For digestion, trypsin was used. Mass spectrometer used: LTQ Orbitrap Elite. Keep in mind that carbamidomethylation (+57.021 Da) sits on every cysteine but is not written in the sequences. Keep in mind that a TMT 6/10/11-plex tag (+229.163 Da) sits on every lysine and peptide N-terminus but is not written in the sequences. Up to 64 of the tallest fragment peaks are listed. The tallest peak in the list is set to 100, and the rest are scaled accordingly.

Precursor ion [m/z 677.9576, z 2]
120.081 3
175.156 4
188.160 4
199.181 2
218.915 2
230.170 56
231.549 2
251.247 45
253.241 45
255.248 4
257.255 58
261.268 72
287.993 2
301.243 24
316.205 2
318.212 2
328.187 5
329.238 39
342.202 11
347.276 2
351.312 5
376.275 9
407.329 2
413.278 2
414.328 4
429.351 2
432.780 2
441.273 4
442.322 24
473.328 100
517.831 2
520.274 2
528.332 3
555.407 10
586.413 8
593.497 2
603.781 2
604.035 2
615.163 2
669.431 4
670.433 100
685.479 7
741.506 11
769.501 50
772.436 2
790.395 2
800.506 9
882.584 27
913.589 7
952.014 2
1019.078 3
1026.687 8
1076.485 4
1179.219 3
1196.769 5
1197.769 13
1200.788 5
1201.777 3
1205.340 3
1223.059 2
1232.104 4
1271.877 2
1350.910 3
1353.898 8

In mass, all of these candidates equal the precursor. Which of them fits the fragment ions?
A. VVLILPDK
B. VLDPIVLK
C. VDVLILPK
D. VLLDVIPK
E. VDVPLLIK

D: VLLDVIPK. Per candidate, the matched b and y ions number 3 for A, 5 for B, 7 for C, 12 for D and 3 for E.

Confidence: firm
Annotation: 230.170 is intact tag, 301.243 is a1, 328.187 is internal LDV, 329.238 is b1, 342.202 is internal LLD, 376.275 is y1, 414.328 is a2, 441.273 is internal LLDV, 442.322 is b2, 473.328 is y2, 555.407 is b3, 586.413 is y3, 670.433 is b4, 685.479 is y4, 741.506 is a5, 769.501 is b5, 800.506 is y5, 882.584 is b6, 913.589 is y6